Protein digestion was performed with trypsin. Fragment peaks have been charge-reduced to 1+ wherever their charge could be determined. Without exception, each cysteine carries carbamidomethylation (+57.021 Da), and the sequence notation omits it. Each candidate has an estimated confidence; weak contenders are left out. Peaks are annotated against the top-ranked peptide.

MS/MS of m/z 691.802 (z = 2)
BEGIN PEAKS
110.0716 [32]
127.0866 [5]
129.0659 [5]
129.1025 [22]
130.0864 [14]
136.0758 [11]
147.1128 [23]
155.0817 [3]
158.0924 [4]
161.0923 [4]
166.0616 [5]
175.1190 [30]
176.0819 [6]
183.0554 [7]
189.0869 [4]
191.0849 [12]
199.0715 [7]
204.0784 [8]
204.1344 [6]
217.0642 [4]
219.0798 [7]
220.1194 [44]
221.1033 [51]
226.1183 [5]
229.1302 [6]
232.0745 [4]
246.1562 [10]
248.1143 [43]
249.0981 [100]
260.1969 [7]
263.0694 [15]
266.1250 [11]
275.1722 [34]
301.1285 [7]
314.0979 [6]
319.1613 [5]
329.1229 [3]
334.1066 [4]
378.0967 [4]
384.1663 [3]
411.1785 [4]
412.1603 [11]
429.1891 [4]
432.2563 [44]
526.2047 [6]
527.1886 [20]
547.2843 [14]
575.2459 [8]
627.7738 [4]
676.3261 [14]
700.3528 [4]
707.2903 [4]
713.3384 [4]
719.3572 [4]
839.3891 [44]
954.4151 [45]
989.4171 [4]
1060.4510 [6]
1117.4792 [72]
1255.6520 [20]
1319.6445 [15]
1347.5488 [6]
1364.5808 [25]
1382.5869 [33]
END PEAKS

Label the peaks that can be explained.
175.1190 = y1, 246.1562 = y2, 432.2563 = y4, 547.2843 = y5, 676.3261 = y6, 839.3891 = y7, 954.4151 = y8, 1117.4792 = y9, 627.7738 = y10++, 266.1250 = b2, 429.1891 = b3, 158.0924 = y1-NH3, 229.1302 = y2-NH3, 248.1143 = b2-H2O, 249.0981 = b2-NH3, 411.1785 = b3-H2O, 412.1603 = b3-NH3, 526.2047 = b4-H2O, 527.1886 = b4-NH3, 301.1285 = internal HY, 110.0716 = immonium H, 136.0758 = immonium Y

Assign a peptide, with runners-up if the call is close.
QHYDYEDSVAR - 0.99

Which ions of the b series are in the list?
b2 and b3.

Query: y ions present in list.
y1, y2, y4, y5, y6, y7, y8, y9 and y10.

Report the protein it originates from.
Uncharacterized protein LOC118277042 (LOC118277042, A0A9R0EQS6, Spodoptera frugiperda), residues 1216 to 1226 (not unique: other genes encoding it, 1).

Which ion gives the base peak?
m/z 249.0981 represents b2-NH3, namely the first 2 residues (QH), charge 1+ after loss of ammonia.